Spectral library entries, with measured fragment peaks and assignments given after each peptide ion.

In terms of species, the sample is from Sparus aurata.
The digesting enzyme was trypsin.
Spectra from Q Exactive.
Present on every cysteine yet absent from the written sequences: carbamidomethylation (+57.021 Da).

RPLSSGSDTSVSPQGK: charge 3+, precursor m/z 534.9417
115.09 8
127.09 9
129.10 38 y1-H2O
130.09 15 y1-NH3
136.07 11
138.05 100
143.12 10
147.11 14 y1
155.08 17
159.11 8
171.08 7
171.11 9
175.12 18 b3-H2O²⁺
186.12 7 y2-H2O
187.11 7 y2-NH3
199.07 11
202.05 37
204.05 8
204.13 22 y2
219.08 68
221.07 15
226.12 13
239.09 12
253.09 20
286.10 11
315.16 8 y3-NH3
317.22 14
318.15 17
367.24 7 b3
381.15 7
429.24 38 y4
433.73 7
446.23 9
447.26 13
452.19 10
476.73 7
485.73 7 b10-H2O²⁺
501.77 19
510.23 34
516.28 44 y5
545.30 11
551.25 8
576.31 8
590.31 7
591.32 8
598.33 12 b6
609.30 36
615.34 21 y6
634.29 10
677.34 20
678.35 28
685.36 14 b7
702.38 23 y7
705.35 11
706.35 13
748.38 26
749.38 45
800.39 31 b8
834.39 13
835.39 16
847.45 22
848.45 52
866.46 7
970.45 14 b10-H2O
Assignment confidence: very strong

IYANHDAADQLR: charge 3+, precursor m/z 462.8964
101.07 16 Imm-Q
102.06 10
110.07 100 Imm-H
112.09 7 Imm-R-NH3
115.09 10
120.08 22
129.10 43
130.09 15
136.08 92 Imm-Y
143.12 14
147.11 23
157.13 8
158.09 11 y1-NH3
169.13 21
171.11 8
175.12 48 y1
187.11 27
196.14 20
197.13 29
200.14 14
207.11 15
214.15 31
214.62 15
215.10 8
223.15 25
224.14 10
226.12 10
235.11 10
242.15 8
249.16 30 a2
251.15 20
252.11 8
253.09 11
331.18 13
336.16 8
341.70 8
342.19 15
359.03 32
407.23 16
414.23 25
416.21 12
416.26 28 y3
429.09 9
487.25 20
503.22 8
512.24 8
520.25 15 y9²⁺
531.29 11 y4
547.25 16 y10-NH3²⁺
555.77 17 y10²⁺
559.35 13
586.32 8
602.32 15 y5
604.34 15
628.78 12 y11-NH3²⁺
637.30 26 y11²⁺
673.36 39 y6
674.38 40
682.39 8
683.37 46
699.37 10
787.46 21
788.39 50 y7
925.45 13 y8
Assignment confidence: very strong

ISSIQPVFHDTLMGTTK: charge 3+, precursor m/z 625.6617
129.07 11
129.10 77 y1-H2O
130.09 30 y1-NH3
133.04 16
136.08 88
147.11 44 y1
155.12 26
157.10 11
169.13 29 internal PV-CO
171.11 15
173.13 100 a2
175.12 44
183.11 22 b2-H2O
185.09 15
185.16 12
187.14 12 internal TL-CO
192.10 15
197.13 33 internal PV
199.11 14
199.18 14
200.14 19
201.12 62 b2
215.14 21 internal TL
219.12 18
228.13 16
237.12 16
242.15 24 internal IQ
244.16 15
248.16 18 y2
270.14 54 b3-H2O
270.18 18
288.15 14 b3
329.18 14 internal SIQ
354.17 13
406.23 17 y4
409.23 48
474.25 16
502.24 12 y9²⁺
537.27 14 y5
569.29 18
572.29 25
575.78 19 y10²⁺
665.34 12
673.84 83 y12²⁺
719.36 18
722.85 11
725.34 14
728.86 32 y13-H2O²⁺
729.36 74 y13-NH3²⁺
751.40 22 y7
776.38 59
810.41 13
816.35 18
831.44 12
832.44 16
837.92 13 y15²⁺
866.42 27 y8
877.43 63
881.45 14 y16²⁺
881.94 17 y16²⁺ M+1
948.46 43
1003.48 34 y9
1150.55 27 y10
1346.67 67 y12
Assignment confidence: very strong